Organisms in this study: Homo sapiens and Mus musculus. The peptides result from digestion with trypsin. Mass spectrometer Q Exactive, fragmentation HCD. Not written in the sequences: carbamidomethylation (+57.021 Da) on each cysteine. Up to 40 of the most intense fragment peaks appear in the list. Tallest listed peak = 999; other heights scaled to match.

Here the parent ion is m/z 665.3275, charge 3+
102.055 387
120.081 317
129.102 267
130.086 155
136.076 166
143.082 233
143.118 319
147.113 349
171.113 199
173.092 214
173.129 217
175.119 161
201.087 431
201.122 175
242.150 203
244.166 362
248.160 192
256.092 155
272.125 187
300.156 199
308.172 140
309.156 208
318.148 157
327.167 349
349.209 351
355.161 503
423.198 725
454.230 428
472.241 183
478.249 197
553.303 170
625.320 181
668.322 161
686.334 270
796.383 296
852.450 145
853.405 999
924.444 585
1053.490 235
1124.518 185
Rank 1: EGSVVVDLAAEAGGNFETTK
Certainty: 99%
PTMs: none; Formula: C85H136N22O33; Precursor error: -1.7 ppm; Precursor neutral mass: 1992.961 Da; Residues the ladder does not order: E1-V5, V6-D7, L8-A9, G14-N15
Annotated peaks:
mz,ion
147.113,y1
248.160,y2
349.209,y3
478.249,y4
625.320,y5
796.383,y7
853.405,y8
924.444,y9
1053.490,y10
1124.518,y11
472.241,b5
686.334,b7
129.102,y1-H2O
130.086,y1-NH3
256.092,b3-H2O
355.161,b4-H2O
454.230,b5-H2O
553.303,b6-H2O
668.322,b7-H2O
852.450,b9-H2O
102.055,a1
143.082,int(AA)
173.092,int(AE-CO)
201.087,int(AE)
272.125,int(AAE)
300.156,int(DLA)
120.081,F immonium